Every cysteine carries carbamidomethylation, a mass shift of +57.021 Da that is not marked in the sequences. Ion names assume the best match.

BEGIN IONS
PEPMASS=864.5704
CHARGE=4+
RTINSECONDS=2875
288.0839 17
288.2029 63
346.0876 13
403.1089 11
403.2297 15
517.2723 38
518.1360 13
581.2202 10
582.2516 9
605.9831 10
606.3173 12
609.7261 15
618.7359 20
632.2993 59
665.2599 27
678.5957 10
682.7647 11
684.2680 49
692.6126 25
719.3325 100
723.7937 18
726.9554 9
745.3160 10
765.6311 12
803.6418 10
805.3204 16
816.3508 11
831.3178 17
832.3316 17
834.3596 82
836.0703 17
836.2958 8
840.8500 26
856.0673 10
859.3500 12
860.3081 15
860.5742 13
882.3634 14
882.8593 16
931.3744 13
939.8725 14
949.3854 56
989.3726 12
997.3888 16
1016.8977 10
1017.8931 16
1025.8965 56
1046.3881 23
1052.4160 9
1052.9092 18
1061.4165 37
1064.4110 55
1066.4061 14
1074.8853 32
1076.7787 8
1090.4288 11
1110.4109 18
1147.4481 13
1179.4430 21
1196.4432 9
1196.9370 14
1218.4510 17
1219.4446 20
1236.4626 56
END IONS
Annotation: 288.0839 internal-DDG | 288.2029 y2 | 346.0876 internal-DDD | 403.1089 internal-GDDD | 403.2297 y3 | 517.2723 y4 | 581.2202 y10-H2O^2+ | 582.2516 b5 | 609.7261 y11-H2O^2+ | 618.7359 y11^2+ | 632.2993 y5 | 682.7647 y13^2+ | 719.3325 y6 | 723.7937 b12^2+ | 745.3160 b6 | 805.3204 b13^2+ | 816.3508 y7-H2O | 832.3316 b14-NH3^2+ | 834.3596 y7 | 836.2958 b22^3+ | 840.8500 b14^2+ | 859.3500 b7 | 860.3081 precursor-NH3^4+ | 882.3634 b15-H3PO4^2+ | 882.8593 b15-H3PO4^2+ iso1 | 931.3744 y8-H2O | 939.8725 b16-H3PO4^2+ | 949.3854 y8 | 997.3888 b17-H3PO4^2+ | 1025.8965 b18-H3PO4^2+ | 1046.3881 b17^2+ | 1061.4165 b19-H3PO4^2+ | 1064.4110 y9 | 1074.8853 b18^2+ | 1110.4109 b19^2+ | 1147.4481 b21-H3PO4^2+ | 1179.4430 y10 | 1196.4432 b21^2+ | 1196.9370 b21^2+ iso1 | 1218.4510 y11-H2O | 1219.4446 y11-NH3 | 1236.4626 y11
Putative IDs:
1. DIESHYNKDNDDYAT[+79.9663]DDGAGDDDDSDNDLR (secure)
Modifications: phosphorylation on T15
Precursor error: +0.6 ppm
Cleavages seen: 18 of 29
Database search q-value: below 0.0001
From protein: Monosaccharide-sensing protein 1 (MSSP1, Q96290)
Protein positions: 346-375
Neutral mass: 3454.252 Da

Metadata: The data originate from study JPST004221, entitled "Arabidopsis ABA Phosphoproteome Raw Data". Sample: Arabidopsis thaliana. Digestion: trypsin. The instrument in this experiment was Q Exactive; ions were fragmented by HCD.